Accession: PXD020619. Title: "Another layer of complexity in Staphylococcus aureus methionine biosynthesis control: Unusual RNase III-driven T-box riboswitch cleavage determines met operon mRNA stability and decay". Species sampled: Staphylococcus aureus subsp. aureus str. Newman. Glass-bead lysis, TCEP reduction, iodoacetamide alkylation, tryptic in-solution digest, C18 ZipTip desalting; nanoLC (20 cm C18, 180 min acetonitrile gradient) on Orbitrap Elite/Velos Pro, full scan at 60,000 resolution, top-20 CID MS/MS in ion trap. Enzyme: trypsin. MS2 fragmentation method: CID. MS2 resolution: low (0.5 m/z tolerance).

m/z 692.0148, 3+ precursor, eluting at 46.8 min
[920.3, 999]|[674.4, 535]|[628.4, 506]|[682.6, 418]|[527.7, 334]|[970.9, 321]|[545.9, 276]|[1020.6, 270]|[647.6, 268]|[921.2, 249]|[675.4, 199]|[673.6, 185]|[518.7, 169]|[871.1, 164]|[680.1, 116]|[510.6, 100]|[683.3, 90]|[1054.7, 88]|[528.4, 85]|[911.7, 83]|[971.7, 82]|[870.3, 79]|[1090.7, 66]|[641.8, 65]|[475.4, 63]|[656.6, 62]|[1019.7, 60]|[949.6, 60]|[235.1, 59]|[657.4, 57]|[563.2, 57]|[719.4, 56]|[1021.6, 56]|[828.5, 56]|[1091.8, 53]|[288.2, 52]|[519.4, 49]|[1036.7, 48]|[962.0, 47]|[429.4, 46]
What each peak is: 235.1 is y(2)+ +TD, 828.5 is y(7)+, 1054.7 is y(9)+ +PE, 527.7 is y(9)++, 563.2 is y(10)++ +A, 949.6 is b(8)+, 475.4 is b(8)++, 1020.6 is b(9)+ +A, 510.6 is b(9)++, 674.4 is b(12)++ +PET, 871.1 is b(15)++ +QK[Label:13C(6)15N(2)]E, 970.9 is b(17)++ +VT, 647.6 is b(17)+++, 518.7 is y(9)-H2O++, 962.0 is b(17)-H2O++, 911.7 is b(16)-H2O++ or y(16)-NH3++, 920.3 is y(16)++ or b(16)++, 1021.6 is b(9)+ 13C
Candidate sequences:
1. K[Label:13C(6)15N(2)]VDLQQNDAPETQK[Label:13C(6)15N(2)]EVTD, 90%
Mods: a heavy SILAC label on K1 and a heavy SILAC label on K14
Formula: C73[13C]12H140N20[15N]4O35
Theoretical neutral mass: 2073.0197 Da
Error: +1.4 ppm
Matched intensity: 56%
Protein: DNA-directed RNA polymerase subunit beta (rpoB, A6QEJ4)
Protein positions: 1166-1183
Organism: Staphylococcus aureus
Observed mass: 2073.023 Da
Order taken from the database: K1-D8, P10-E11, Q13-E15